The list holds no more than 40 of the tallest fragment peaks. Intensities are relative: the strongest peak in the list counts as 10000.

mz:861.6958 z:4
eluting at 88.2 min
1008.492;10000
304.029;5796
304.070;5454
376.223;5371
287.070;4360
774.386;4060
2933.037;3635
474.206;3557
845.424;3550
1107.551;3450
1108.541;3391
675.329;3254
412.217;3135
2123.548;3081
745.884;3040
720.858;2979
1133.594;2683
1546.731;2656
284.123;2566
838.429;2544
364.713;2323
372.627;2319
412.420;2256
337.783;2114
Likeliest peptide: VLYLGAANGTTVSHVSDIVGPEGVVYAVEFSHR
Certainty: 0.60
Alternative assignments: anything else, probability 0.40
Neutral mass: 3442.754 Da
Matched peaks:
mz,ion
1008.49,y8
376.22,b3
774.39,y6
845.42,y7
1107.55,y9
675.33,y5
284.12,GPE internal

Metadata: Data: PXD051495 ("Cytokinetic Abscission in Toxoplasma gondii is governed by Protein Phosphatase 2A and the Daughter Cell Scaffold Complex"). Organism(s): Toxoplasma gondii. Digest: trypsin. Analysis was carried out on Q Exactive HF.